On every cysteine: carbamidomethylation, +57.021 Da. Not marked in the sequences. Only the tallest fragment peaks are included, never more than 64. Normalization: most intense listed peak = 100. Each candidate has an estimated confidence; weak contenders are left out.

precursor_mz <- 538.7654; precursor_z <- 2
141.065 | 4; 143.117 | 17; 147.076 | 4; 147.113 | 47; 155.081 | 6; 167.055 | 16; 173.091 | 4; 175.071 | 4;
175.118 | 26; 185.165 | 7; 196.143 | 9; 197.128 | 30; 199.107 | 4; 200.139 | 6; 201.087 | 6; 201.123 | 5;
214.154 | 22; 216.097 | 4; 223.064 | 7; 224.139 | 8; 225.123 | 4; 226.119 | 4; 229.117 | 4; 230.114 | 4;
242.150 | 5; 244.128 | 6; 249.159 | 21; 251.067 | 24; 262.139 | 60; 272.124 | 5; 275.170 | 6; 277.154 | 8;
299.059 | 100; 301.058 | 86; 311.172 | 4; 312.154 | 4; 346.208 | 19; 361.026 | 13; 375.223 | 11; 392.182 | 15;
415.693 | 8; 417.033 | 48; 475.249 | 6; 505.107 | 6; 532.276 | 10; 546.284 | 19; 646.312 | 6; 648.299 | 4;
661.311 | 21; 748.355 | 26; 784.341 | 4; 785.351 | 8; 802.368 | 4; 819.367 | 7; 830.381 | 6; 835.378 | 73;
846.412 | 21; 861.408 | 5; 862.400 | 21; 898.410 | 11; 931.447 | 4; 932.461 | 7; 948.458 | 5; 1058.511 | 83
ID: QLSSDAEAQK
Assignment confidence: 99%
Chemical formula: C43H73N13O19
Precursor mass error: +1.6 ppm
Matched intensity: 27%
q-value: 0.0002
Protein match: TP53-binding protein 1 (TP53BP1, Q12888)
Location: 874-883
Order taken from the database: none
Matched peaks: y(1) at 147.11, a(2) at 214.15, b(2)-18 at 224.14, b(2)-17 at 225.12, b(2) at 242.15, int. AEA at 272.12, y(2) at 275.17, b(3)-18 at 311.17, b(3)-17 at 312.15, y(3) at 346.21, y(4) at 475.25, y(5) at 546.28, y(6) at 661.31, y(7) at 748.36, b(8)-18 at 784.34, b(8) at 802.37, y(8) at 835.38, y(9)-17 at 931.45, y(9) at 948.46

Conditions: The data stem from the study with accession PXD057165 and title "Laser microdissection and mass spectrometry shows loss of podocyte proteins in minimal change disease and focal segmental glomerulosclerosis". Sample organism: Homo sapiens. Sample details: material: kidney glomeruli (laser-microdissected, FFPE biopsy); clinical group: membranous nephropathy. Digestion of the proteins employed trypsin. The peptides were measured on Q Exactive.